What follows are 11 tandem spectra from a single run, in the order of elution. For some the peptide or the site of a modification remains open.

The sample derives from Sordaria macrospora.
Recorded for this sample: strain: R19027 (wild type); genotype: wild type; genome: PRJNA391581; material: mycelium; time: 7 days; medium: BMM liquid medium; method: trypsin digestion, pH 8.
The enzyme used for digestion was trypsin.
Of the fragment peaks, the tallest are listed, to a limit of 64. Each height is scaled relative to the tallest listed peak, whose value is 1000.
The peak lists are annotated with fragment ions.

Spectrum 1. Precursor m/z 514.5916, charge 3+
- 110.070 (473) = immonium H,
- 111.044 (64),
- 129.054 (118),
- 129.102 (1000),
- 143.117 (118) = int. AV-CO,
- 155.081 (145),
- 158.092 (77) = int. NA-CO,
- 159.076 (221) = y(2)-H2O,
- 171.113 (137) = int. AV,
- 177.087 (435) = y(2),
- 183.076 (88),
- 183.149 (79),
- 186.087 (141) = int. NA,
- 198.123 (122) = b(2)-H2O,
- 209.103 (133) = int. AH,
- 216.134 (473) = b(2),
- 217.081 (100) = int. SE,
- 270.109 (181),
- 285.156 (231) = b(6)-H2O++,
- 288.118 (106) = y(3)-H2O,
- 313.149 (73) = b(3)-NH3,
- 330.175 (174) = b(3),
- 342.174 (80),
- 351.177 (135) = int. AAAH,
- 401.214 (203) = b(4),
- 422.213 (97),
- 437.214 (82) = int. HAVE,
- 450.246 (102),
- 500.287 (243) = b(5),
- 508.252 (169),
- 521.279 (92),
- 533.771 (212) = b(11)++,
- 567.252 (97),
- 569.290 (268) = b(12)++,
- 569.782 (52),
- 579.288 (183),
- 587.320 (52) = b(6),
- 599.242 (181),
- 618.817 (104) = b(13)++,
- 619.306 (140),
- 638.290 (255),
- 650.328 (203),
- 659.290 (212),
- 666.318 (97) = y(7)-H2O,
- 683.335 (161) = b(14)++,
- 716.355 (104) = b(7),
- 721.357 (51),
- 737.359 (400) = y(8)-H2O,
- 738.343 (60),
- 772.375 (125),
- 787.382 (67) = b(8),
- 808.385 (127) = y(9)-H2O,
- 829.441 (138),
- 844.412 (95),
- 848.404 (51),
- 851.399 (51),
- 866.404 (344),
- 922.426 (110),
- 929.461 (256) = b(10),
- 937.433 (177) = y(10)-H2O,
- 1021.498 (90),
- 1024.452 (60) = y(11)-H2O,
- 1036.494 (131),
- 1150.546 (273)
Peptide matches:
1. SKNAVSEAAAHAVEAS 99%
Formula: C63H104N20O25
Neutral mass: 1540.753 Da

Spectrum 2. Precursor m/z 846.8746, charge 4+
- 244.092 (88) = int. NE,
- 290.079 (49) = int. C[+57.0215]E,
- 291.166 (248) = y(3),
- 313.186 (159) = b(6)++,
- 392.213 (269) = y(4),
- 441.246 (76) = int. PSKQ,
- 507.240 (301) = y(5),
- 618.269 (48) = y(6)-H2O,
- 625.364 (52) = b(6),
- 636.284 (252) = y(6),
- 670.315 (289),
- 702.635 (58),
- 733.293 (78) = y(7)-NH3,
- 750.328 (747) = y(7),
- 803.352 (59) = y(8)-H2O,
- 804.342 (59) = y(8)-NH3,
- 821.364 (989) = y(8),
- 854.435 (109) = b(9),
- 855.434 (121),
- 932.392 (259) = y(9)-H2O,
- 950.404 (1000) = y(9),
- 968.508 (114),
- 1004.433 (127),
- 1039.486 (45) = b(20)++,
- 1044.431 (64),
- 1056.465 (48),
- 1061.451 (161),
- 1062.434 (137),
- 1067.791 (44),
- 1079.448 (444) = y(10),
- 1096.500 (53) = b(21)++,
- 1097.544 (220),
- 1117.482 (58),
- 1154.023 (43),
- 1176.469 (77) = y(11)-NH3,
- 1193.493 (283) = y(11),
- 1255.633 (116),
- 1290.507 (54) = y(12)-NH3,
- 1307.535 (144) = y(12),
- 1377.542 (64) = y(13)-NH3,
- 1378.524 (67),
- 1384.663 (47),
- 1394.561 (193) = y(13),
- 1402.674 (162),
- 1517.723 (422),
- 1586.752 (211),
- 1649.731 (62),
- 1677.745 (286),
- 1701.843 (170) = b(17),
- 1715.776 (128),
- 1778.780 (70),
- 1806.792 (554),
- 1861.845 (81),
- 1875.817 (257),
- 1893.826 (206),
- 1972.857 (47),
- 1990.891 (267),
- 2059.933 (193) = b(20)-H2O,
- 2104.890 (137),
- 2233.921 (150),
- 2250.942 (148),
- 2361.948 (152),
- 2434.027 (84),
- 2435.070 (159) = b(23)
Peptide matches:
1. LAPSKQGGN[+0.9840]GKIEGTFDC[+57.0215]ESNNEEANEDTSGK 85%
Formula: C136H214N40O59S
Neutral mass: 3383.469 Da

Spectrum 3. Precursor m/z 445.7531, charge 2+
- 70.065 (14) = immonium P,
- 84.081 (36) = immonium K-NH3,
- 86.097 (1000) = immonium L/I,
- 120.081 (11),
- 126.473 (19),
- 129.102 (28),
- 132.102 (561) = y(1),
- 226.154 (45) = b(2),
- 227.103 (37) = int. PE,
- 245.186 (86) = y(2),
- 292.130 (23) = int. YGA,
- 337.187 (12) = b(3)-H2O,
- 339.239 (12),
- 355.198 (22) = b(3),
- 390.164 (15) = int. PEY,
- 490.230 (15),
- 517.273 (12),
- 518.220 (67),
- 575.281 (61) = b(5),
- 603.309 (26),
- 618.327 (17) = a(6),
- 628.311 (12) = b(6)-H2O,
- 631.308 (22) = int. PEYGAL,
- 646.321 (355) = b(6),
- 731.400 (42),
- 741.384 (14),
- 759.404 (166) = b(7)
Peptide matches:
1. KPEYGALL 98%
Formula: C42H67N9O12
Neutral mass: 889.492 Da

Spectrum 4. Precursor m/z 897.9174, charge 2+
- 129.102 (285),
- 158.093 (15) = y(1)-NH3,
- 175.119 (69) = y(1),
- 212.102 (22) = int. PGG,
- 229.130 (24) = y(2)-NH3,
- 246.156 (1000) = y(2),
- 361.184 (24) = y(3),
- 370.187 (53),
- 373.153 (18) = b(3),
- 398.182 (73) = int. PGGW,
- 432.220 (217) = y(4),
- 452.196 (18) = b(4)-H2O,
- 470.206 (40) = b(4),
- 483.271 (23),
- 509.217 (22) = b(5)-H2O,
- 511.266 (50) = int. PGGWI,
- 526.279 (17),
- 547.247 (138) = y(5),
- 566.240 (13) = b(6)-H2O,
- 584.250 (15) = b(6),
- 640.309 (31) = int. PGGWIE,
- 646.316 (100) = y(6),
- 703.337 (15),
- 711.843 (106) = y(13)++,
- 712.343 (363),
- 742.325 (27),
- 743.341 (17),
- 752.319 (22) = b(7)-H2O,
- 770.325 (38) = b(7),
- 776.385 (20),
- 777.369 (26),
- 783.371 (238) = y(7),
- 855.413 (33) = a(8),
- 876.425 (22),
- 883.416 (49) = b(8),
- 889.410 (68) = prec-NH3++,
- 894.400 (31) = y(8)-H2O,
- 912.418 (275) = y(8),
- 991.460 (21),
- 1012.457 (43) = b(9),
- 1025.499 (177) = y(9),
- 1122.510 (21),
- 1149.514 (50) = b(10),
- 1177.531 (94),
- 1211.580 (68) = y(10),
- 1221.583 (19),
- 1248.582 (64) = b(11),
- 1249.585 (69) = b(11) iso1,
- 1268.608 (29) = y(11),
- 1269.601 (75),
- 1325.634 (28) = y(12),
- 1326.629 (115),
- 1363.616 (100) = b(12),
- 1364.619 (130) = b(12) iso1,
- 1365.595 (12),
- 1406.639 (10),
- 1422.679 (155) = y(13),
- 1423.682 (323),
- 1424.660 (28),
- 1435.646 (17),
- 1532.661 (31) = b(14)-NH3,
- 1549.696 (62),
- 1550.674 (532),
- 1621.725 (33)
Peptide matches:
1. C[+39.9949]TKPGGWIEHVDADAR 70%
Neutral mass: 1793.820 Da

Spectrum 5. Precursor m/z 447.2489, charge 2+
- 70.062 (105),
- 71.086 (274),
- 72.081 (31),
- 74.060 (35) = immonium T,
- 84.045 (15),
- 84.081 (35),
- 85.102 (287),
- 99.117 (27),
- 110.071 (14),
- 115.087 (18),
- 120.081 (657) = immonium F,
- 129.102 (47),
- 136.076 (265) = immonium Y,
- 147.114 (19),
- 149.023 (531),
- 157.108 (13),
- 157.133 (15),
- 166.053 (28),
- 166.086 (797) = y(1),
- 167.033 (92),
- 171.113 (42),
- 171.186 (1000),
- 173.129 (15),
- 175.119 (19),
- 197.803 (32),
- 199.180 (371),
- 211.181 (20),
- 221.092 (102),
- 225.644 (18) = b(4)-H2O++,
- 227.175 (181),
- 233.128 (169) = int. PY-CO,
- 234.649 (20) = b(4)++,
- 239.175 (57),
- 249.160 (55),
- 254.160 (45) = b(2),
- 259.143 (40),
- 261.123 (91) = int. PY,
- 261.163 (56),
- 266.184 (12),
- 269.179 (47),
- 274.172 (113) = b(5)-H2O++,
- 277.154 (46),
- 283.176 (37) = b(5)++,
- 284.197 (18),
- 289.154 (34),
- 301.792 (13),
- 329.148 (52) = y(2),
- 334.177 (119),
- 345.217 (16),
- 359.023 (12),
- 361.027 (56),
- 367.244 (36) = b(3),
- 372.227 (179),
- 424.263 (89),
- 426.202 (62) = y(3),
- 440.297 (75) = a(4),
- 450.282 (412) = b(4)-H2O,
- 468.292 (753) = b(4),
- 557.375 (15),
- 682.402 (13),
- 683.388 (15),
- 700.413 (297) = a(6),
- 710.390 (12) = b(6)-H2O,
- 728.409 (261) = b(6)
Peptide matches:
1. RPLTPYF 95%
Formula: C44H64N10O10
Neutral mass: 892.483 Da

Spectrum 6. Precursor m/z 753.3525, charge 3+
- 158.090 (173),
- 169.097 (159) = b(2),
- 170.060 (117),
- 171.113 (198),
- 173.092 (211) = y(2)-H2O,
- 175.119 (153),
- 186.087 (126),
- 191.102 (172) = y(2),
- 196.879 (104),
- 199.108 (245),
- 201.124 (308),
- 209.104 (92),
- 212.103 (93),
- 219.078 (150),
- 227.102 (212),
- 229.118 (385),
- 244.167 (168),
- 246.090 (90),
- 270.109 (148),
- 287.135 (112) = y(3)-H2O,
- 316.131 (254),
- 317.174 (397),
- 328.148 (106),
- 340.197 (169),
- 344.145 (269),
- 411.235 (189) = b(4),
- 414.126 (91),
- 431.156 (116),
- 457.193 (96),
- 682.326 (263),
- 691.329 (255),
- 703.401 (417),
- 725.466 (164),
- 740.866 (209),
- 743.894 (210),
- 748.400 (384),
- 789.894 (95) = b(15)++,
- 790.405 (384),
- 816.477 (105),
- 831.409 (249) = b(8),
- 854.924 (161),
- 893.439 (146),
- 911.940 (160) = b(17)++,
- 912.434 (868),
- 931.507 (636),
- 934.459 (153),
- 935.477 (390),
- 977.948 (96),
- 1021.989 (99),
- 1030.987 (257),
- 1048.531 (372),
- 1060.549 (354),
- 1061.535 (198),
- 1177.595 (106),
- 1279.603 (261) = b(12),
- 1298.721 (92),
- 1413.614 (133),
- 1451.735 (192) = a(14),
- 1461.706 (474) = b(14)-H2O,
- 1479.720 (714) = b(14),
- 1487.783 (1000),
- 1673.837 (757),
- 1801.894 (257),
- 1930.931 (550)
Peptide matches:
1. APNKPEGHYGIDTVVEDMNAT 90%
Formula: C96H148N26O35S
Neutral mass: 2257.036 Da

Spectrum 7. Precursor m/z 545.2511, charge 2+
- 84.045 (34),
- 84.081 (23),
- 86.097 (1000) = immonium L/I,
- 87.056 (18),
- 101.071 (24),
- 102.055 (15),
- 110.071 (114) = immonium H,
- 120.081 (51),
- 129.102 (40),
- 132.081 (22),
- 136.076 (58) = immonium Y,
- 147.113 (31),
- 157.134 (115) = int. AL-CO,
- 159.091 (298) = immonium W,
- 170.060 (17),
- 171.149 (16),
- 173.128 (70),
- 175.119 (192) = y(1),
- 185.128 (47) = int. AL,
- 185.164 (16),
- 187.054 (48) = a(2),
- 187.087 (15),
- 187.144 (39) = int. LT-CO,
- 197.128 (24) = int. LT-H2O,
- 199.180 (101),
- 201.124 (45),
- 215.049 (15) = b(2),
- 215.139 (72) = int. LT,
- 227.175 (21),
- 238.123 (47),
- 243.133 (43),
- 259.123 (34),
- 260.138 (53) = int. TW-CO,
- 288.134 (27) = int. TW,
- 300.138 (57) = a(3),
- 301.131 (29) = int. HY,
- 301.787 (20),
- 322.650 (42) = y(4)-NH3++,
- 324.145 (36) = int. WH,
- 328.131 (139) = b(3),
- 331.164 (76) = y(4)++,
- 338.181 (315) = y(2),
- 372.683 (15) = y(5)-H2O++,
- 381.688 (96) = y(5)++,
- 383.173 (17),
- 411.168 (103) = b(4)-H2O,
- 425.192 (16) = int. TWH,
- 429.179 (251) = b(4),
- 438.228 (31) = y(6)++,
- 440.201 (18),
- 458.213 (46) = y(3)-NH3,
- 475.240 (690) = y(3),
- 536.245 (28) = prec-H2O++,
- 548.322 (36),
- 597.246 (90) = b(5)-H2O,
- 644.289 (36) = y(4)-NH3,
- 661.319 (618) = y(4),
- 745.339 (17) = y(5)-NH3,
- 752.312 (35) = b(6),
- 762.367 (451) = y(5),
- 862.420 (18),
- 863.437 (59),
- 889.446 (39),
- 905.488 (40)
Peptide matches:
1. C[+39.9949]ALTWHYR 75%
Neutral mass: 1088.488 Da

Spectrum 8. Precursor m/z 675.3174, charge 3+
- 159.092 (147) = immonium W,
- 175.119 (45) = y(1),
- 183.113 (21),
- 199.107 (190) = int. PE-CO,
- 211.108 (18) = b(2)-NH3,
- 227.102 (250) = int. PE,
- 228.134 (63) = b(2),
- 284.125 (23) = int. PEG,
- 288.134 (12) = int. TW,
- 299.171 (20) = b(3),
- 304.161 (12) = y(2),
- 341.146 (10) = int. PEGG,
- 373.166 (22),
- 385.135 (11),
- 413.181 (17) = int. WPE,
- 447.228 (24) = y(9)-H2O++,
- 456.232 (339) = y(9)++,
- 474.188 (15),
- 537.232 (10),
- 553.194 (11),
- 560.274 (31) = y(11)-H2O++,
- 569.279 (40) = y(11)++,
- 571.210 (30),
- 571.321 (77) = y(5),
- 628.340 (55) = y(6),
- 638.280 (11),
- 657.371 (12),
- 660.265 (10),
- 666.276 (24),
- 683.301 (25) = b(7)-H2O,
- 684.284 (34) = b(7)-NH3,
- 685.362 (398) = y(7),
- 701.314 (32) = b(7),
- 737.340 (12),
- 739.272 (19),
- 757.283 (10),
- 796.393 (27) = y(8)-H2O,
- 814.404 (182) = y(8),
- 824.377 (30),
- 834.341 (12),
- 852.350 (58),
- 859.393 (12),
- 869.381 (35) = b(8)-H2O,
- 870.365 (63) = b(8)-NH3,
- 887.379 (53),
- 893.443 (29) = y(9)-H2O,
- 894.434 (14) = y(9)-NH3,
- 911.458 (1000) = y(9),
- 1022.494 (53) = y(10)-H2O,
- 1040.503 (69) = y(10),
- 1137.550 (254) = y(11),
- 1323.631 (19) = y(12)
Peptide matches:
1. LNAN[+0.9840]GETWPEPEGGPGLER 95%
Formula: C87H130N24O32
Neutral mass: 2022.930 Da

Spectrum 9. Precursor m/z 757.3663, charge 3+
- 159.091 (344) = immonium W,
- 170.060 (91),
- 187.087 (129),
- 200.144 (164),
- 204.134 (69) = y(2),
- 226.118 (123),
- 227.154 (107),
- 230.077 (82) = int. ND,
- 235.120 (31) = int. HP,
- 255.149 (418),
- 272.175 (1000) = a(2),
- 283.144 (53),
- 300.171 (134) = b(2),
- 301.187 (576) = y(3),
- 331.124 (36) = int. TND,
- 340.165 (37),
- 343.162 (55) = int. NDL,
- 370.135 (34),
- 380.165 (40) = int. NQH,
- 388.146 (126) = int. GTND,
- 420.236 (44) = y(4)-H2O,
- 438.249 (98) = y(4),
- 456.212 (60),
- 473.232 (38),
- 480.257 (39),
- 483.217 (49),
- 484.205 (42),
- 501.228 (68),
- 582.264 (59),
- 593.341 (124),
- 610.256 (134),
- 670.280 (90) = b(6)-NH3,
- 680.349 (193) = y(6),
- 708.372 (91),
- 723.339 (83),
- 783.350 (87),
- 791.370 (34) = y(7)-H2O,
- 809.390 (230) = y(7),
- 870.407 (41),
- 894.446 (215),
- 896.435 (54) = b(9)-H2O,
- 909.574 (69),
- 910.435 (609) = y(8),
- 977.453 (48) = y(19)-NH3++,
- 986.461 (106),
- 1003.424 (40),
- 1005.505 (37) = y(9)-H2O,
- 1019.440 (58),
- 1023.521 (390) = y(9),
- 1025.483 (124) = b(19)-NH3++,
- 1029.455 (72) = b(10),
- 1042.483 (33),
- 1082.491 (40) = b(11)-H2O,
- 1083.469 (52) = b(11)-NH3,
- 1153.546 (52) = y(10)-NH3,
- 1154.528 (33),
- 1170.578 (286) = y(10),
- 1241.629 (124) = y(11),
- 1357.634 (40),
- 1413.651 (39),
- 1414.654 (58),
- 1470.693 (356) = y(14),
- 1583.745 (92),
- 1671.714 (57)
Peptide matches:
1. WIGTNDLGGDAFLTENQHPGK 99%
Formula: C100H148N28O33
Neutral mass: 2269.077 Da

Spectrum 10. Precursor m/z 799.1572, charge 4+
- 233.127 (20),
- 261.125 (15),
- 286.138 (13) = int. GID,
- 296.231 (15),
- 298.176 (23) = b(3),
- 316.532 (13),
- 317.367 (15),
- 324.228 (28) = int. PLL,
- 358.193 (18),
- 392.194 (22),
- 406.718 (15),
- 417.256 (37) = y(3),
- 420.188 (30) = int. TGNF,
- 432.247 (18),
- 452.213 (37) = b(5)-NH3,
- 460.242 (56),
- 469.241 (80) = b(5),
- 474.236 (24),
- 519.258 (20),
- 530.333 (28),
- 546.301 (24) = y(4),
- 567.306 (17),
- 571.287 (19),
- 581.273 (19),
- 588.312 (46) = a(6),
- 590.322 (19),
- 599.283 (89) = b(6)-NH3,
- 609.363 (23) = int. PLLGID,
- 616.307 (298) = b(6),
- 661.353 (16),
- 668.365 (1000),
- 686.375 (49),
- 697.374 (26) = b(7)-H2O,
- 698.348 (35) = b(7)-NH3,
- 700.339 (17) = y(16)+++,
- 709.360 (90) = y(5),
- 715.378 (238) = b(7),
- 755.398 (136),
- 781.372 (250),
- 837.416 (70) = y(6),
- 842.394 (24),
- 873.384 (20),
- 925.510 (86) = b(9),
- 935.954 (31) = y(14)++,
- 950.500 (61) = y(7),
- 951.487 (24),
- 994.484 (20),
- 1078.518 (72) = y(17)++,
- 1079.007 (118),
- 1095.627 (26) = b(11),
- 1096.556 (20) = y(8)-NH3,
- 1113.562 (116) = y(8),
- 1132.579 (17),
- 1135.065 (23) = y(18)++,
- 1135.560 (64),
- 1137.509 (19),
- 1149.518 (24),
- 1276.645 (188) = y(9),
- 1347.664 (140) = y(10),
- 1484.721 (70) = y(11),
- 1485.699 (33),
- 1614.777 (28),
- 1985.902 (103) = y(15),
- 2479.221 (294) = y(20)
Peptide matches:
1. PVTGNFVPLLGIDAWEHAYYLQYENRK 99%
Formula: C150H217N37O41
Neutral mass: 3192.600 Da

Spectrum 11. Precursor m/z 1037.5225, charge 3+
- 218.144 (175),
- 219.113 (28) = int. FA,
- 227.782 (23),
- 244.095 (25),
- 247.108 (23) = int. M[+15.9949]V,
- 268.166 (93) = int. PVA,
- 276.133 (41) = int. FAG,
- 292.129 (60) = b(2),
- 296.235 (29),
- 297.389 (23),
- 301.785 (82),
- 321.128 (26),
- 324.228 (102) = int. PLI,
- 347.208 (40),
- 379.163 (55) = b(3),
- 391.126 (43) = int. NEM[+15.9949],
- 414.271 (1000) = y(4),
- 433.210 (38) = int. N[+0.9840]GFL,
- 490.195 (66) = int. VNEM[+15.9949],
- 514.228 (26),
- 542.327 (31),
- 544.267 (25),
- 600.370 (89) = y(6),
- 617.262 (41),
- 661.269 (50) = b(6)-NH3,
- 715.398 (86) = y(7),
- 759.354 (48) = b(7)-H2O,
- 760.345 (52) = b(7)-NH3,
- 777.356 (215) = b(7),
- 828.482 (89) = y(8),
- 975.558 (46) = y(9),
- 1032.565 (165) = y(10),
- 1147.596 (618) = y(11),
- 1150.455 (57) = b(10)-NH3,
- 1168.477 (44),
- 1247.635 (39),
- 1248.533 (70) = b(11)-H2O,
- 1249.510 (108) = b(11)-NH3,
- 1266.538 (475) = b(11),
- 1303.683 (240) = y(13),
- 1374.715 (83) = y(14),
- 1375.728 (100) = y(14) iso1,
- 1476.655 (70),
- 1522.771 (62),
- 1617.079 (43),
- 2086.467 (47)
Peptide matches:
1. QYSPMAVNEM[+15.9949]VPLIFAGVN[+0.9840]GFLDSVPVAK 90%
Formula: C142H220N32O42S2
Neutral mass: 3109.546 Da